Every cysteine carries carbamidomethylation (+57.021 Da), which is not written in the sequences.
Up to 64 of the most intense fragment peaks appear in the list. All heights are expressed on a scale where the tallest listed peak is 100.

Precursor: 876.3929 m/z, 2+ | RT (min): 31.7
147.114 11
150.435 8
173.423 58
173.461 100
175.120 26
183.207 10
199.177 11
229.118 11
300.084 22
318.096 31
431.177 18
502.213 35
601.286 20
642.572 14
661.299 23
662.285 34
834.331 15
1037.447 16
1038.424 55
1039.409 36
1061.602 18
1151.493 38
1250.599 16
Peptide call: DSDIAVLGFGDGEGEN(deam)R 90%
Modified residues: deamidation on N16; Molecular formula: C72H110N20O31; Matched intensity: 52%; From protein: Cell division protein FtsZ (ftsZ, D5RBA6); Taxon: Fusobacterium nucleatum; Stretches of unproven order: D1-D3, G8-F9, G10-D11, G12-N16
Peaks accounted for: y1 at 175.120 | y6 at 662.285 | y8 at 834.331 | y10 at 1038.424 | y11 at 1151.493 | y13^2+ at 661.299 | b3 at 318.096 | b4 at 431.177 | b5 at 502.213 | b6 at 601.286 | b3-H2O at 300.084 | internal-DI at 229.118

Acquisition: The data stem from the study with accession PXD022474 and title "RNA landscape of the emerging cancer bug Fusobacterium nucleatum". Material from Fusobacterium nucleatum subsp. nucleatum ATCC 23726 was analysed. The study maps the RNA landscape of Fusobacterium nucleatum and tests the regulatory sRNA FoxI by proteomics. Total protein or outer membrane fractions were analysed from bacteria carrying an empty vector, a FoxI overexpression plasmid, or a plasmid expressing the mutant FoxI-3C, with a gel region of interest analysed. Experimental condition: strain: ATCC 23726. The protein sample was treated with trypsin for digestion. Instrument: Orbitrap Fusion, HCD.